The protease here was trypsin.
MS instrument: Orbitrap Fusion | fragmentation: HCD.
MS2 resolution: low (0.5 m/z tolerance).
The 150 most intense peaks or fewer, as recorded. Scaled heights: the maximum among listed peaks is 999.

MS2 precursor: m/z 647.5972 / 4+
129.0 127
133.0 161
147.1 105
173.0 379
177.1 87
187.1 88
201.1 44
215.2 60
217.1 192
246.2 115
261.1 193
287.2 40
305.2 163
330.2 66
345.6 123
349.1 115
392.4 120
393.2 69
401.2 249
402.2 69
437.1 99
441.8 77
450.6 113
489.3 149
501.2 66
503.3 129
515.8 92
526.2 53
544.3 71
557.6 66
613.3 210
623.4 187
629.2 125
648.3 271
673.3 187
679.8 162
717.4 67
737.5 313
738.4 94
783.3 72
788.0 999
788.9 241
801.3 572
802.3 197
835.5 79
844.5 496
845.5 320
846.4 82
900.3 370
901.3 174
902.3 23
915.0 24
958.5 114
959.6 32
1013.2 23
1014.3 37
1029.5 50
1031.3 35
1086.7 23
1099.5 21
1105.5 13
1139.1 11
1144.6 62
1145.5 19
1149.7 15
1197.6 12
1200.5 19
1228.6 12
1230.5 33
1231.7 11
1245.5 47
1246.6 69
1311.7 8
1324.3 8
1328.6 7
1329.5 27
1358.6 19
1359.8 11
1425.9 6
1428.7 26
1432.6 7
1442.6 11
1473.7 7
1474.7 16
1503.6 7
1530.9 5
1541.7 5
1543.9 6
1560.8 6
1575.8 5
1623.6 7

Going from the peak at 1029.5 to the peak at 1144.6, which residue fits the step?
The spacing of 115.1 matches aspartate (D), whose residue mass is 115.0.

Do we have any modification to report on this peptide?
No, nothing to report.

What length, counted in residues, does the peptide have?
24 residues in total.

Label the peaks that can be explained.
147.1 y1 +K, 246.2 y2 +V, 489.3 y5 +SGV, 717.4 y7 +LD, 1029.5 y10 +AIK, 515.8 y10^2, 1144.6 y11 +D, 1245.5 y12 +T, 623.4 y12^2, 679.8 y13^2 +I, 737.5 y14^2 +D, 788.0 y15^2 +T, 844.5 y16^2 +L, 173.0 b2 +TA, 544.3 b5 +HSF, 673.3 b6 +E, 801.3 b7 +Q, 401.2 b7^2, 900.3 b8 +V, 450.6 b8^2, 129.0 y1-18, 835.5 y16-18^2, 526.2 b5-18, 783.3 b7-18, 958.5 y9 or y18^2, 802.3 b7 isotope, 901.3 b8 isotope, 1145.5 y11 isotope

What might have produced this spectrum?
TAHSFEQVLTDITDAIKLDSGVVK [near certain, 99%]

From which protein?
Serine/threonine-protein kinase DCLK1 (Dclk1, Q9JLM8), residues 209 to 232.

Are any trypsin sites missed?
1, after K17.